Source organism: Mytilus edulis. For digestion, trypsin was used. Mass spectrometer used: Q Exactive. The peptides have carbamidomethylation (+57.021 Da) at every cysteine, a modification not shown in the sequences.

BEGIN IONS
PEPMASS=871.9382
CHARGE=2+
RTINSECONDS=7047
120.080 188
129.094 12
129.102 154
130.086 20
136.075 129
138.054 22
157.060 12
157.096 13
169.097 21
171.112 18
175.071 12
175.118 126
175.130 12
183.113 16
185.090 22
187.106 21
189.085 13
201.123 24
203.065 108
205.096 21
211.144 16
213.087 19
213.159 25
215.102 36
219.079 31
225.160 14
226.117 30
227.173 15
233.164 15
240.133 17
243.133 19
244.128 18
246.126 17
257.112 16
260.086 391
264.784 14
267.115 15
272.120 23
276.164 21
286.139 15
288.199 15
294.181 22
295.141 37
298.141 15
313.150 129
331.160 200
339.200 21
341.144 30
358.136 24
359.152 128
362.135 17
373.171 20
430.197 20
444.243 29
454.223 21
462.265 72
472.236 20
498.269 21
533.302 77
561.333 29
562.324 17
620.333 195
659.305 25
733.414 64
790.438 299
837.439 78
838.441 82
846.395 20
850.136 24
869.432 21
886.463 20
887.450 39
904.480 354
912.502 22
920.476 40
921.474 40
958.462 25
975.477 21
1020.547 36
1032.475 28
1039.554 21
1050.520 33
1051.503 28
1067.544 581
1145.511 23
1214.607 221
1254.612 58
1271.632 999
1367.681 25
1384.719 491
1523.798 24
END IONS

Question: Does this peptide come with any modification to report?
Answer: No, nothing to report.

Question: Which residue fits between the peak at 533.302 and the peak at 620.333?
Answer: For a gap of 87.031, the match is serine (S), with residue mass 87.032.

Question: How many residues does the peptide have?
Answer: It contains 17 residues.

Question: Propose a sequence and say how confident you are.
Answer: SDGVLGFYNGLSASVTR
Confidence: near certain

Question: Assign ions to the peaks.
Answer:
y1 175.118
y2 276.164
y4 462.265
y5 533.302
y6 620.333
y7 733.414
y8 790.438
y9 904.480
y10 1067.544
y11 1214.607
y12 1271.632
y13 1384.719
b2 203.065
b3 260.086
b4 359.152
b5 472.236
y9-H2O 886.463
y9-NH3 887.450
y10-NH3 1050.520
y12-NH3 1254.612
y13-NH3 1367.681
b4-H2O 341.144
b5-H2O 454.223
a2 175.071
a4 331.160
a5 444.243
internal GV-CO 129.102
internal GV 157.096
internal SV-H2O 169.097
internal LG 171.112
internal LS-H2O 183.113
internal SV 187.106
internal LS 201.123
internal GF 205.096
internal VL 213.159
internal DGV 272.120
immonium F 120.080
immonium Y 136.075

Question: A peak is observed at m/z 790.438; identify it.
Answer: That peak, m/z 790.438, is y8: the last 8 residues (GLSASVTR), charge 1+.

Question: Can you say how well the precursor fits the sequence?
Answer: The calculated m/z comes out at 871.9390, for an error of -1.0 ppm.